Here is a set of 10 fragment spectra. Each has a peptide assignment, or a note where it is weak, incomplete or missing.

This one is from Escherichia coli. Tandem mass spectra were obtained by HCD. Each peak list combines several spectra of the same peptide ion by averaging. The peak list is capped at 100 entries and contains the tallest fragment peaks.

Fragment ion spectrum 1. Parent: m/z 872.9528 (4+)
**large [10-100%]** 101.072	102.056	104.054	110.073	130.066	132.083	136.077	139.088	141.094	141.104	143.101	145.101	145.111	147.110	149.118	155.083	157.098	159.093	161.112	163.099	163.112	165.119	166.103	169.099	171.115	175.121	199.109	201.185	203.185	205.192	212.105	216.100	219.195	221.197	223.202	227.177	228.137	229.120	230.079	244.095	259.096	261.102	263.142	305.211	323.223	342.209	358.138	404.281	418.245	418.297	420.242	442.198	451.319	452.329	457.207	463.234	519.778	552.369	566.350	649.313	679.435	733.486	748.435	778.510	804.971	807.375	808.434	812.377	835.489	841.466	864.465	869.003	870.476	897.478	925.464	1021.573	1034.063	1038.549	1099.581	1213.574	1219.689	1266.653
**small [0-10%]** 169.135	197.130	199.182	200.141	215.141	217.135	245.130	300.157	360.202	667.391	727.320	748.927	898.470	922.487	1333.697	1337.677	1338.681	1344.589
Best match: (itraq8)-NDDYLILDAVN(deam)N(deam)QVYVNPTNEVIDK(itraq8)
ID confidence: low
Other possibilities: (itraq8)-NDDYLILDAVN(deam)NQVYVN(deam)PTNEVIDK(itraq8), very low; (itraq8)-NDDYLILDAVNN(deam)QVYVN(deam)PTNEVIDK(itraq8), very low
Too few site-determining ions to place the modification firmly.
Protein match: Phosphoenolpyruvate-protein phosphotransferase (ptsI, P08839)
Protein positions: 214-238
Annotation for the first candidate: [(925.464, "b5"), (451.319, "y1"), (136.077, "imm Y"), (812.377, "b4"), (1038.549, "b6"), (305.211, "whole tag"), (679.435, "y3"), (566.350, "y2"), (649.313, "b3"), (101.072, "imm Q"), (1219.689, "y8"), (897.478, "a5"), (102.056, "imm E"), (342.209, "int(ILD)"), (778.510, "y4"), (1021.573, "y6"), (442.198, "int(PTNE)"), (452.329, "y1 M+1"), (1266.653, "b8"), (1338.681, "b9 M+1"), (1337.677, "b9"), (898.470, "a5 M+1"), (300.157, "int(LDA)")]

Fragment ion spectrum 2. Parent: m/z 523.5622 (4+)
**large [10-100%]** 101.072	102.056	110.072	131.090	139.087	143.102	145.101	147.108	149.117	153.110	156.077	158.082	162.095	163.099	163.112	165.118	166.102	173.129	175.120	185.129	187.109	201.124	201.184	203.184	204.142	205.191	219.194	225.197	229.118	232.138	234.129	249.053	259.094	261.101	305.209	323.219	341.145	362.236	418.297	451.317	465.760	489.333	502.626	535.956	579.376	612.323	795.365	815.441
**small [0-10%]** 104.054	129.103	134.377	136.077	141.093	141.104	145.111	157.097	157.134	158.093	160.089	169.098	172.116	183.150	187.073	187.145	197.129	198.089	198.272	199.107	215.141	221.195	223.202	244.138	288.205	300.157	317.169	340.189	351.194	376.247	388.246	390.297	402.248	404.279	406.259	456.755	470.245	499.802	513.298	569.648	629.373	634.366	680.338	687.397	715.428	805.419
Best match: (itraq8)-LAPENTLAAIDVGAK(itraq8)
ID confidence: fairly high
Other possibilities: none close
Molecular formula: C79[13C]14H159N23[15N]2O28
Annotation: [(451.317, "y1"), (489.333, "b2"), (418.297, "b1"), (579.376, "y3"), (305.209, "whole tag"), (102.056, "imm E"), (715.428, "b4"), (390.297, "a1")]

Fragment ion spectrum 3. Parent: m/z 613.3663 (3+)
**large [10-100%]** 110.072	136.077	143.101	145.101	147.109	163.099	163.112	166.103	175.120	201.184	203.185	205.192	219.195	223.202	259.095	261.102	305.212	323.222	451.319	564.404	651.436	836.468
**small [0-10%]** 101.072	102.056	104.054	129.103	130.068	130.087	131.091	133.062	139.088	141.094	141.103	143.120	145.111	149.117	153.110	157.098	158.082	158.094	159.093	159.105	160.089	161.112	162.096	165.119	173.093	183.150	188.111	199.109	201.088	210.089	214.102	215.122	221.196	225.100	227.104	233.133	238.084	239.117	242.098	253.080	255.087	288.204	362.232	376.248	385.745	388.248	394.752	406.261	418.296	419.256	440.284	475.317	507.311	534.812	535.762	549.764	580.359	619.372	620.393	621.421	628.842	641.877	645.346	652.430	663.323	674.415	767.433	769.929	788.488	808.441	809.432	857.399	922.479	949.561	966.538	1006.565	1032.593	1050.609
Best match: (itraq8)-TTLTDLTHSLK(itraq8)
ID confidence: high
Other possibilities: none close
Molecular formula: C67[13C]14H140N20[15N]2O25
Protein match: Sensor protein PhoQ (phoQ, P23837)
Protein positions: 270-280
Annotation: [(110.072, "imm H"), (451.319, "y1"), (305.212, "whole tag"), (836.468, "b5"), (651.436, "y3"), (564.404, "y2"), (1032.593, "b7-H2O"), (394.752, "y4++"), (1050.609, "b7"), (620.393, "b3"), (949.561, "b6"), (507.311, "b2"), (652.430, "y3 M+1"), (385.745, "y4-H2O++"), (406.261, "b1"), (788.488, "y4"), (628.842, "b9-H2O++")]

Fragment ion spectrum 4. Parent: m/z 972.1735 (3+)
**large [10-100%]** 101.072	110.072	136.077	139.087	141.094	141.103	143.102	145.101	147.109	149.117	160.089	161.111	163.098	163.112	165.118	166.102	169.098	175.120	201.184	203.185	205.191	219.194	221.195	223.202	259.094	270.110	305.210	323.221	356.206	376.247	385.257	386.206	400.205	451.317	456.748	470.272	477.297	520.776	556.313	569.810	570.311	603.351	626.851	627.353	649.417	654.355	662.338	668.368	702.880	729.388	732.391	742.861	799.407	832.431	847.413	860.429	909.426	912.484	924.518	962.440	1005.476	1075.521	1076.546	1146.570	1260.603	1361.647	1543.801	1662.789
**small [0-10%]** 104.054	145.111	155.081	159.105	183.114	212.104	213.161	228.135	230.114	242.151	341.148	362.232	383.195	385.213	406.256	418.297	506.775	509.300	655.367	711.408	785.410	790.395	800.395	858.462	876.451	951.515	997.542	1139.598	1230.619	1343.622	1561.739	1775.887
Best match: (itraq8)-NNEHIQVITSLTNALDDESVIER
ID confidence: high
Other possibilities: none close
Molecular formula: C116[13C]7H204N35[15N]O45
Protein match: PTS system mannitol-specific EIICBA component (mtlA, P00550)
Protein positions: 597-619
Annotation: [(520.776, "b6++"), (570.311, "b7++"), (110.072, "imm H"), (400.205, "b4++"), (175.120, "y1"), (456.748, "b5++"), (799.407, "b4"), (305.210, "whole tag"), (662.338, "b3"), (912.484, "b5"), (1361.647, "y12"), (732.391, "y6"), (1075.521, "y9"), (668.368, "b9-H2O++"), (962.440, "y8"), (627.353, "b8++ M+1"), (101.072, "imm Q"), (1543.801, "y14-H2O"), (1662.789, "y15"), (847.413, "y7"), (626.851, "b8++"), (1146.570, "y10"), (1260.603, "y11"), (603.351, "y5"), (1561.739, "y14"), (876.451, "b13-NH3++"), (1139.598, "b7"), (1775.887, "y16"), (1343.622, "y12-H2O")]

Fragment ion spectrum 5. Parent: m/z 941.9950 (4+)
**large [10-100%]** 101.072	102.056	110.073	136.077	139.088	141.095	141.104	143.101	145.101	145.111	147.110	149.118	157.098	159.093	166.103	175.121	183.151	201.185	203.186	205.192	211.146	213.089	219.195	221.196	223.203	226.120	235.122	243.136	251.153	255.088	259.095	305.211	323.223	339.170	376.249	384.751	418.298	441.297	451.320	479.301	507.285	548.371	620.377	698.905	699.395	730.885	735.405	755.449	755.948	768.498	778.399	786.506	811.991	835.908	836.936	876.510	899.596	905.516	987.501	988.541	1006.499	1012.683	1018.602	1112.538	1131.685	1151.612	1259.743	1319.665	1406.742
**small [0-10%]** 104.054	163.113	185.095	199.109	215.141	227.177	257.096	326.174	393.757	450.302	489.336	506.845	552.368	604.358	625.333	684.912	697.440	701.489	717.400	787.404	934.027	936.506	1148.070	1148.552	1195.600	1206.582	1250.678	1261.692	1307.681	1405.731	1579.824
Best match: (itraq8)-LPLASLLLETDAPDMPLN(deam)GFQGQPNRPEQAAR
ID confidence: fairly high
Other possibilities: none close
Molecular formula: C158[13C]7H266N45[15N]O52S
Protein match: Uncharacterized metal-dependent hydrolase YjjV (yjjV, P39408)
Protein positions: 197-228
Annotation: [(778.399, "y14++"), (418.298, "b1"), (175.121, "y1"), (305.211, "whole tag"), (768.498, "b5-H2O"), (1112.538, "y20++"), (1006.499, "y18++"), (835.908, "y15++"), (899.596, "b6"), (101.072, "imm Q"), (1012.683, "b7"), (786.506, "b5"), (102.056, "imm E"), (1148.070, "y21++"), (1148.552, "y21++ M+1"), (104.054, "imm M")]

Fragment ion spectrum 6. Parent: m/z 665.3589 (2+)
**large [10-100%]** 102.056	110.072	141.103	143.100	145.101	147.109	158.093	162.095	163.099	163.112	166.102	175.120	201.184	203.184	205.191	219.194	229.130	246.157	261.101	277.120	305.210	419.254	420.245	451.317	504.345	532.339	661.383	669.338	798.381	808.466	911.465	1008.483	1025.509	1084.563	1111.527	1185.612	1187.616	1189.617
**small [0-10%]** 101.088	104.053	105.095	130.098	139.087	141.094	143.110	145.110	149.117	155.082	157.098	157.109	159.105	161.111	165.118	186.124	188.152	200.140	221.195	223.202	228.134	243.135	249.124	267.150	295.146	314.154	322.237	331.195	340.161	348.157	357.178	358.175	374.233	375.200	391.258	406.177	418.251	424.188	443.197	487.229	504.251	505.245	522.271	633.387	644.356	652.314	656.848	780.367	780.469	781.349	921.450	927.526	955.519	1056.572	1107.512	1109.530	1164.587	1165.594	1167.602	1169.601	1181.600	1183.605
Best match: (itraq8)-NIEFFEAR
ID confidence: high
Other possibilities: none close
Molecular formula: C54[13C]7H92N15[15N]O17
Protein match: Large ribosomal subunit protein bL9 (rplI, P0A7R1)
Protein positions: 43-50
Annotation: [(246.157, "y2"), (175.120, "y1"), (419.254, "b1"), (661.383, "b3"), (158.093, "y1-NH3"), (669.338, "y5"), (798.381, "y6"), (911.465, "y7"), (229.130, "y2-NH3"), (532.339, "b2"), (102.056, "imm E"), (277.120, "int(EF)"), (305.210, "whole tag"), (504.345, "a2"), (1084.563, "b6"), (656.848, "prec-NH3++"), (955.519, "b5"), (522.271, "y4"), (391.258, "a1"), (267.150, "int(FF-CO)"), (505.245, "y4-NH3"), (295.146, "int(FF)"), (375.200, "y3"), (424.188, "int(EFF)"), (358.175, "y3-NH3"), (249.124, "int(EF-CO)"), (780.367, "y6-H2O"), (504.251, "y4-H2O"), (243.135, "int(IE)"), (927.526, "a5"), (633.387, "a3"), (652.314, "y5-NH3"), (157.109, "y1-H2O"), (781.349, "y6-NH3"), (348.157, "int(FEA)"), (644.356, "b3-NH3"), (1056.572, "a6"), (406.177, "int(EFF-H2O)")]

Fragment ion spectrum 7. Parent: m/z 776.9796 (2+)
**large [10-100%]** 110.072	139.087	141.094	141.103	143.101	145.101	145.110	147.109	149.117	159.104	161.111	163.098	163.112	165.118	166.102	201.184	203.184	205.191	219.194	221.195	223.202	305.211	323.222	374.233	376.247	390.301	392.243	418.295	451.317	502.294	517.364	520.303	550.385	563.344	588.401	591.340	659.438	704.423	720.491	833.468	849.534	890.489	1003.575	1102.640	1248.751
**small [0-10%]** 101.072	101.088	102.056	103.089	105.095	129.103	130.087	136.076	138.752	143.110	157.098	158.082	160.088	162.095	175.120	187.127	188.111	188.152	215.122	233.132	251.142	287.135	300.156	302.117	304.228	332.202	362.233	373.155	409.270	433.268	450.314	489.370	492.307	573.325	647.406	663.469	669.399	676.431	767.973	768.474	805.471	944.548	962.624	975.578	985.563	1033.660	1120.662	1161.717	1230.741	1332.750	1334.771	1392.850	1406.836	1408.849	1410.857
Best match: (itraq8)-SQAIEGLVK(itraq8)
ID confidence: high
Other possibilities: none close
Molecular formula: C55[13C]14H121N17[15N]2O20
Protein match: Trigger factor (tig, P0A850)
Protein positions: 288-296
Annotation: [(451.317, "y1"), (591.340, "b3"), (305.211, "whole tag"), (704.423, "b4"), (1003.575, "b7"), (520.303, "b2"), (392.243, "b1"), (890.489, "b6"), (833.468, "b5"), (1102.640, "b8"), (720.491, "y4"), (550.385, "y2"), (849.534, "y5"), (502.294, "b2-H2O"), (563.344, "a3"), (975.578, "a7"), (768.474, "prec-NH3++"), (1033.660, "y7"), (962.624, "y6"), (492.307, "a2"), (676.431, "a4"), (767.973, "prec-H2O++"), (101.072, "imm Q"), (663.469, "y3"), (1161.717, "y8"), (300.156, "int(IEG)"), (985.563, "b7-H2O"), (573.325, "b3-H2O"), (805.471, "a5"), (102.056, "imm E")]

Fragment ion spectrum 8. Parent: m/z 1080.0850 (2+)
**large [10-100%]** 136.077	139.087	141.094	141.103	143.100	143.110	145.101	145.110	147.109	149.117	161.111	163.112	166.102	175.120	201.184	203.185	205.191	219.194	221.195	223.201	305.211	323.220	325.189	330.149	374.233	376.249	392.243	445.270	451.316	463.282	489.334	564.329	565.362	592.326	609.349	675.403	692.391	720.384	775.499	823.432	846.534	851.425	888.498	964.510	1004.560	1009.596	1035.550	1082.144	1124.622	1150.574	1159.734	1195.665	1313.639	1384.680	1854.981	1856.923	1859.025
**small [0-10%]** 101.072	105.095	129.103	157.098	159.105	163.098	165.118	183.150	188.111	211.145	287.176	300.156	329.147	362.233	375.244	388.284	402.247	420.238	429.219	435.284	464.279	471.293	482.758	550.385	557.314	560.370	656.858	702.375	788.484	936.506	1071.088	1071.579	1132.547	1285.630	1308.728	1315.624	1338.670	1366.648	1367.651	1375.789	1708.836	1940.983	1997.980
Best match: (itraq8)-SAEQMLADYAPLNK(itraq8)
ID confidence: high
Other possibilities: none close
Molecular formula: C81[13C]14H155N23[15N]2O29S
Protein match: Ribosomal RNA small subunit methyltransferase C (rsmC, P39406)
Protein positions: 120-133
Annotation: [(775.499, "y4"), (451.316, "y1"), (1150.574, "b8"), (851.425, "b5"), (720.384, "b4"), (392.243, "b1"), (592.326, "b3"), (964.510, "b6"), (1384.680, "b10"), (305.211, "whole tag"), (463.282, "b2"), (565.362, "y2"), (846.534, "y5"), (1035.550, "b7"), (1313.639, "b9"), (1009.596, "y6"), (325.189, "int(PLN)"), (136.077, "imm Y"), (564.329, "a3"), (1124.622, "y7"), (823.432, "a5"), (445.270, "b2-H2O"), (1195.665, "y8"), (692.391, "a4"), (936.506, "a6"), (1071.579, "prec-NH3++"), (183.150, "int(PL-CO)"), (1285.630, "a9"), (435.284, "a2"), (1708.836, "b13"), (211.145, "int(PL)"), (300.156, "int(LAD)"), (1071.088, "prec-H2O++"), (329.147, "int(AEQ)"), (101.072, "imm Q"), (1367.651, "b10-NH3"), (464.279, "b2 M+1"), (702.375, "b4-H2O")]

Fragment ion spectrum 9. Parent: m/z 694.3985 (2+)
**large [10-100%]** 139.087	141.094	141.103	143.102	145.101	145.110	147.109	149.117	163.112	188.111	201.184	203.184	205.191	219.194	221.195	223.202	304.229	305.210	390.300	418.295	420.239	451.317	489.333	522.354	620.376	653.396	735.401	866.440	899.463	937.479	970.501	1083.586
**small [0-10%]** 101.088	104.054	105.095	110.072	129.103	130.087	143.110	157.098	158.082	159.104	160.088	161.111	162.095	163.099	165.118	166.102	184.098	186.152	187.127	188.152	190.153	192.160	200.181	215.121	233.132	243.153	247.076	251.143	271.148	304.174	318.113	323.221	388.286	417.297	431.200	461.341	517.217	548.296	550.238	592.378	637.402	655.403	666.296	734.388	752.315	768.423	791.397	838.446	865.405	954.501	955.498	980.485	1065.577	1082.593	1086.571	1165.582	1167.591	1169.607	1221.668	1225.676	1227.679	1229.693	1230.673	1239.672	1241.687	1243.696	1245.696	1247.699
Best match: (itraq8)-LAMDMAK(itraq8)
ID confidence: high
Other possibilities: none close
Molecular formula: C46[13C]14H106N14[15N]2O16S2
Protein match: Fructoselysine 3-epimerase (frlC, P45541)
Protein positions: 94-100
Annotation: [(418.295, "b1"), (735.401, "b4"), (451.317, "y1"), (489.333, "b2"), (305.210, "whole tag"), (970.501, "y6"), (653.396, "y3"), (866.440, "b5"), (390.300, "a1"), (522.354, "y2"), (937.479, "b6"), (899.463, "y5"), (620.376, "b3"), (768.423, "y4"), (104.054, "imm M"), (318.113, "int(AMD)"), (461.341, "a2"), (592.378, "a3"), (838.446, "a5")]

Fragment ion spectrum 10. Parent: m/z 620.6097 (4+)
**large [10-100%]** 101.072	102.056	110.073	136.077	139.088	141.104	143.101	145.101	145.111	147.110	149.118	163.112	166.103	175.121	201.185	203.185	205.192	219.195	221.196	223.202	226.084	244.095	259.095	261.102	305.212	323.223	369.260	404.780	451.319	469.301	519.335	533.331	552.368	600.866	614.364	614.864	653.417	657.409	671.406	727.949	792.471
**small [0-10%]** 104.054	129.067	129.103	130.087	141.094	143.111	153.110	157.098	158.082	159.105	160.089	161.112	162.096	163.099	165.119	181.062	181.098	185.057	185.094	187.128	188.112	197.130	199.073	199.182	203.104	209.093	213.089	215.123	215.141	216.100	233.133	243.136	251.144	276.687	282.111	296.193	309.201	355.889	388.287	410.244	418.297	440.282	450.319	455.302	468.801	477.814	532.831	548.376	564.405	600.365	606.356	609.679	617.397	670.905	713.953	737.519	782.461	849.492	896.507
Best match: (itraq8)-K(itraq8)AEQYLLENETTK(itraq8)
ID confidence: high
Other possibilities: none close
Molecular formula: C89[13C]21H183N26[15N]3O34
Protein match: Aspartate aminotransferase (aspC, P00509)
Protein positions: 51-63
Annotation: [(614.864, "b5++"), (451.319, "y1"), (533.331, "b4++"), (671.406, "b6++"), (136.077, "imm Y"), (552.368, "y2"), (102.056, "imm E"), (469.301, "b3++"), (653.417, "y3"), (305.212, "whole tag"), (727.949, "b7++"), (369.260, "b1++"), (226.084, "int(EN-H2O)"), (792.471, "b8++"), (244.095, "int(EN)"), (404.780, "b2++"), (101.072, "imm Q"), (243.136, "int(LE)"), (185.094, "int(TT-H2O)"), (849.492, "b9++"), (216.100, "int(EN-CO)"), (215.141, "int(LE-CO)"), (276.687, "y2++"), (896.507, "y5"), (782.461, "y4"), (737.519, "b1"), (606.356, "b5-NH3++"), (203.104, "int(TT)")]